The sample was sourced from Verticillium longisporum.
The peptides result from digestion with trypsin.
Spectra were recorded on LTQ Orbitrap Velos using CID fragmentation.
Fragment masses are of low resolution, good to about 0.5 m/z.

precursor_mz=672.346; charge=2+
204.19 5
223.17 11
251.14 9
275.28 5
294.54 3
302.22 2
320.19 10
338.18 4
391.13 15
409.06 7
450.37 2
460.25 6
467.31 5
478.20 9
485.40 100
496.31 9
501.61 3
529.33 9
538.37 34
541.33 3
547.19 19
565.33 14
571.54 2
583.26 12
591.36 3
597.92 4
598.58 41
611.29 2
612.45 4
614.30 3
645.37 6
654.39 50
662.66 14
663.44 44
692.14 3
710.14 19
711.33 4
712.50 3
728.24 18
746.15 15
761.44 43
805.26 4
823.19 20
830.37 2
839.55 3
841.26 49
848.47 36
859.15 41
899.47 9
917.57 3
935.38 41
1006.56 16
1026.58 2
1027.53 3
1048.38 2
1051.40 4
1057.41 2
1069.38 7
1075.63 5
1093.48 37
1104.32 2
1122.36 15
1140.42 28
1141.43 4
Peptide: SYSASSYLPLAGK (very strong)
Mods: none
Elemental formula: C61H94N14O20
Calculated monoisotopic mass: 1342.6769 Da
Matched intensity: 70%
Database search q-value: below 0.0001
Residues whose order the peaks leave open: S1-Y2, P9-L10, G12-K13
Matched peaks: 485.40 is y5; 663.44 is precursor-H2O 2+; 761.44 is y7; 859.15 is b8; 935.38 is y9; 598.58 is y6; 1093.48 is y11; 848.47 is y8; 1140.42 is b11; 547.19 is y11 2+; 728.24 is b7-H2O; 1006.56 is y10; 391.13 is b4-H2O; 1122.36 is b11-H2O; 746.15 is b7; 565.33 is b6-H2O; 583.26 is b6; 223.17 is a2; 320.19 is b3-H2O; 496.31 is b5; 251.14 is b2; 478.20 is b5-H2O; 1069.38 is b10; 409.06 is b4; 204.19 is y2; 1075.63 is y11-H2O; 467.31 is y5-H2O; 275.28 is y3; 338.18 is b3; 1141.43 is b11 isotope; 1051.40 is b10-H2O; 917.57 is y9-H2O; 830.37 is y8-H2O